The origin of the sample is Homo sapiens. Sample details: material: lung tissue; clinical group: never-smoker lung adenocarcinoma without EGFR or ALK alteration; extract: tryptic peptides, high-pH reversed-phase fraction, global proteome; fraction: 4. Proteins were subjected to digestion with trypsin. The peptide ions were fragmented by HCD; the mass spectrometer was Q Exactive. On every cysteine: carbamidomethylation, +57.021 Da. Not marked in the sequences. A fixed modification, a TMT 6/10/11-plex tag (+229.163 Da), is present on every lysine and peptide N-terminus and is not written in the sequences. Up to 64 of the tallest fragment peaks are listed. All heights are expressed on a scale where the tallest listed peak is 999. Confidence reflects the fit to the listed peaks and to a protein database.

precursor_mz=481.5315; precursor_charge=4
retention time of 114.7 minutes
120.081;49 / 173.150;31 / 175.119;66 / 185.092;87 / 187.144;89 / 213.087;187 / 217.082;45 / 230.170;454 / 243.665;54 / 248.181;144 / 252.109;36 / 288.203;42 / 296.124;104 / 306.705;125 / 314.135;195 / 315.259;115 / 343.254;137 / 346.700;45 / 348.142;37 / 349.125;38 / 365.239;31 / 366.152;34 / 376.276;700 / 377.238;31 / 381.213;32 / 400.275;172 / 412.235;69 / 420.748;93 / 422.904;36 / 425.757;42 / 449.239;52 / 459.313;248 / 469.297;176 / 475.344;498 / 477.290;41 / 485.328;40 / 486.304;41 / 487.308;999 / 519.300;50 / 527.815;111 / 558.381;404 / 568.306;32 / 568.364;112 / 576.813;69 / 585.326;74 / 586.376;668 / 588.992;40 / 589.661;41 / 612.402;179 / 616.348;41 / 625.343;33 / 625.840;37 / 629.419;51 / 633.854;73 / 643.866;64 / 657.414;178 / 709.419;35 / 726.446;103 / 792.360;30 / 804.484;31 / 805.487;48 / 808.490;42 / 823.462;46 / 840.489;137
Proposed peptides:
1. IGSVAPDTINNHVK - high, 99%
PTMs: only the fixed ones; Precursor mass error: -1.1 ppm; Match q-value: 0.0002; Order taken from the database: none
Fragment annotation: {"y1": 376.28, "y2": 475.34, "y3": 612.40, "y3++": 306.71, "y4": 726.45, "y5": 840.49, "y5++": 420.75, "y6++": 477.29, "y7++": 527.82, "y8++": 585.33, "y9++": 633.85, "y9+++": 422.90, "b1": 343.25, "b2": 400.28, "b3": 487.31, "b4": 586.38, "b5": 657.41, "y4-NH3": 709.42, "y5-NH3": 823.46, "y5-NH3++": 412.24, "y7-NH3++": 519.30, "y8-NH3++": 576.81, "y9-NH3++": 625.34, "b3-H2O": 469.30, "b4-H2O": 568.36, "a1": 315.26, "a3": 459.31, "a4": 558.38, "a5": 629.42, "internal PD-CO": 185.09, "internal PD": 213.09, "internal DT": 217.08, "internal NH": 252.11, "internal PDT-H2O": 296.12, "internal PDT": 314.14, "internal NNH": 366.15, "intact tag": 230.17, "y9-NH3++ 13C": 625.84}